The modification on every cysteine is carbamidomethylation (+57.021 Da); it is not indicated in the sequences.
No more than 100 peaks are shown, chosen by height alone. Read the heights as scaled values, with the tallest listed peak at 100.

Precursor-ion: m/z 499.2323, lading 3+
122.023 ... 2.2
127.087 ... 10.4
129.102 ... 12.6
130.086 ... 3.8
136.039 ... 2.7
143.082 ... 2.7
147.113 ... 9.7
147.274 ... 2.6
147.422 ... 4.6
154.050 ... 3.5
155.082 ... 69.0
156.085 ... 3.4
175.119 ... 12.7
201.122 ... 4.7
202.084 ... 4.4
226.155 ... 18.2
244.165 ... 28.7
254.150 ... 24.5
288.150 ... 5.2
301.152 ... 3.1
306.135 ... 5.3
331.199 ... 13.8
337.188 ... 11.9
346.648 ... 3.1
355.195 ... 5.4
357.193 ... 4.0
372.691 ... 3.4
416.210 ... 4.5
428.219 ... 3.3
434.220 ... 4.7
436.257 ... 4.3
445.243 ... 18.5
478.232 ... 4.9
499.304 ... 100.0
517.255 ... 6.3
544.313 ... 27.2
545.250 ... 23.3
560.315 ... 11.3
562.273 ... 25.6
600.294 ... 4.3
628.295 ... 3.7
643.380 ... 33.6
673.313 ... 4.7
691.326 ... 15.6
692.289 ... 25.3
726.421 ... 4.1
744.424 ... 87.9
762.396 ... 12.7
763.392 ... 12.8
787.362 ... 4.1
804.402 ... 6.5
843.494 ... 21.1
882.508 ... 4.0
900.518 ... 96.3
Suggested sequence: RMQEM(ox)LEQMQR, high, 99%
Precursor mass error: +0.6 ppm | Matched intensity: 17% | Residues whose order the peaks leave open: R1-M2, M9-Q10
Labelled peaks: 175.12 = y1 +R | 434.22 = y3 +MQ | 562.27 = y4 +Q | 691.33 = y5 +E | 804.40 = y6 +L | 288.15 = b2 +RM | 416.21 = b3 +Q | 545.25 = b4 +E | 692.29 = b5 +M(ox) | 346.65 = b5++ | 673.31 = y5-H2O | 787.36 = b6-H2O | 517.26 = a4

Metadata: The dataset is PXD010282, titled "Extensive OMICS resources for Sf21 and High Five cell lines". Organisms in this study: Spodoptera frugiperda and Trichoplusia ni. Sample conditions: strain: High Five; material: cells; extract: tryptic peptides, high pH reversed-phase prefractionated; method: MaxQuant Andromeda peak list, HCD FTMS. Protease for the digest: trypsin. Multiply charged fragments may be listed at their singly charged m/z, since the data were charge-deconvoluted.